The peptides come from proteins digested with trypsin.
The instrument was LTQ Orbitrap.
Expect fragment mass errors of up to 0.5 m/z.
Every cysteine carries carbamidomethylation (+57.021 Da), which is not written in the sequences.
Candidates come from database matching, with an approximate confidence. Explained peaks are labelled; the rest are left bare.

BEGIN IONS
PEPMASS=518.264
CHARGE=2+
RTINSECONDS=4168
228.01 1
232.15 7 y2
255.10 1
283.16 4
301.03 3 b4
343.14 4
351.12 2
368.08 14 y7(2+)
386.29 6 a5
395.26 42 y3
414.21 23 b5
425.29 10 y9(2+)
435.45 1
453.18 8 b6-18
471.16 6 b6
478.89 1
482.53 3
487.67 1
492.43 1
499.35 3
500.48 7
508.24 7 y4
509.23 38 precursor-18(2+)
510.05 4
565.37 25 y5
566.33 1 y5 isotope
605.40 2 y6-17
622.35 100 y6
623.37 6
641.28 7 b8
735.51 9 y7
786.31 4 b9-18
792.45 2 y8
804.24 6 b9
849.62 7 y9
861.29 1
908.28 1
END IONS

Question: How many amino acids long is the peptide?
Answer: 11 residues long.

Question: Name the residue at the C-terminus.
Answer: Residue: arginine (R).

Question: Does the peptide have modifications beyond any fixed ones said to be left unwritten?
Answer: Nope.

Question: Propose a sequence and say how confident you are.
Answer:
1. ADGGLGGLYGR	99%

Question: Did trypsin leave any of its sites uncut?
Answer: No missed sites.

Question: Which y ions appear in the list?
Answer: y2, y3, y4, y5, y6, y7, y8 and y9.

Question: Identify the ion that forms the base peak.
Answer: m/z 622.35 represents y6, namely the last 6 residues (GGLYGR), charge 1+.

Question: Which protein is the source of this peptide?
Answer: Major ampullate spidroin 3B variant 1 (MaSp3B1, A0A8X6WL15), residues 2296 to 2306.